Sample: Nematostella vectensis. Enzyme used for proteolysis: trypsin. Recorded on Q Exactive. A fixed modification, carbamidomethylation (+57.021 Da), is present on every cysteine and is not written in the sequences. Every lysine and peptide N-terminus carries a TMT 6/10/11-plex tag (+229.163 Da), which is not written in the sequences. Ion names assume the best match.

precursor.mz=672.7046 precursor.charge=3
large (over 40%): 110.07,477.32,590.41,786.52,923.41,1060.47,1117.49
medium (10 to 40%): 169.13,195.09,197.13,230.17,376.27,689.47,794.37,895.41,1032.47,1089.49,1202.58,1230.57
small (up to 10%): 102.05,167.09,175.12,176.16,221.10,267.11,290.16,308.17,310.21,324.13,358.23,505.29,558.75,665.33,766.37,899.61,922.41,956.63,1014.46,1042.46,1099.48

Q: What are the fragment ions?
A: 102.05 (imm E), 110.07 (imm H), 167.09 (int HG-CO), 169.13 (int PV-CO), 195.09 (int HG), 197.13 (int PV), 230.17 (tag ion), 267.11 (int EH), 308.17 (int HGL), 310.21 (int LPV), 324.13 (int EHG), 358.23 (b1), 376.27 (y1), 477.32 (y2), 505.29 (b2), 590.41 (y3), 665.33 (b3), 689.47 (y4), 766.37 (a4), 786.52 (y5), 794.37 (b4), 895.41 (a5), 899.61 (y6), 923.41 (b5), 956.63 (y7), 1032.47 (a6), 1042.46 (b6-H2O), 1060.47 (b6), 1089.49 (a7), 1099.48 (b7-H2O), 1117.49 (b7), 1202.58 (a8), 1230.57 (b8)

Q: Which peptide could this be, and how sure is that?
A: QFCEEHGLPVITK (prob. 99%)

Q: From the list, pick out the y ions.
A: y1, y2, y3, y4, y5, y6 and y7.

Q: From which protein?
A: Pyruvate carboxylase (NEMVEDRAFT_v1g178585, A7RIZ1), residues 195 to 207 (other genes whose proteins hold it: 1).

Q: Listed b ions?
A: b1, b2, b3, b4, b5, b6, b7 and b8.

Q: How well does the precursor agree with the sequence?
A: Error +0.2 ppm vs. calculated m/z 672.7045.